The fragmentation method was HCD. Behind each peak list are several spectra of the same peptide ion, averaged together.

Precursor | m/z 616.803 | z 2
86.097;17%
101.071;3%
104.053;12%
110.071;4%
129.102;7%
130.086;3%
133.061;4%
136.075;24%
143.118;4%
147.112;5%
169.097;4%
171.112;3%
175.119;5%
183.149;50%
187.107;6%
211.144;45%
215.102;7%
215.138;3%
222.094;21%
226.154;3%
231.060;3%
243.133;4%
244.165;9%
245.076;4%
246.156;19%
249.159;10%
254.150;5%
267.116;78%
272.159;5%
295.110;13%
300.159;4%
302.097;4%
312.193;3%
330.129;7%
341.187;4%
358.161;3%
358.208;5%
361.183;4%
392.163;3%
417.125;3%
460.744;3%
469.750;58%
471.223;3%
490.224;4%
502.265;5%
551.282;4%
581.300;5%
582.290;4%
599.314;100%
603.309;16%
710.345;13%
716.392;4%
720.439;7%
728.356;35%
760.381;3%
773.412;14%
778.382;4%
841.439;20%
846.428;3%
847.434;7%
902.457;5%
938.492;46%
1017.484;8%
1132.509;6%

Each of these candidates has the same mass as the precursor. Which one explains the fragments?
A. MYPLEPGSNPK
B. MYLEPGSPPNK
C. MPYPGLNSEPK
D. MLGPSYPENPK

Option A.

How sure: 0.99
Annotation: 147.11 y(1) +K, 244.17 y(2) +P, 358.21 y(3) +N, 502.27 y(5) +GS, 599.31 y(6) +P, 300.16 y(6)²⁺, 728.36 y(7) +E, 841.44 y(8) +L, 938.49 y(9) +P, 469.75 y(9)²⁺, 551.28 y(10)²⁺ +Y, 295.11 b(2) +MY, 392.16 b(3) +P, 129.10 y(1)-H2O, 130.09 y(1)-NH3, 226.15 y(2)-H2O, 581.30 y(6)-H2O, 582.29 y(6)-NH3, 710.35 y(7)-H2O, 460.74 y(9)-H2O²⁺, 267.12 a(2), 183.15 PL-CO internal, 211.14 PL internal, 215.14 LE-CO internal, 243.13 LE internal, 86.10 L/I immonium, 104.05 M immonium, 136.08 Y immonium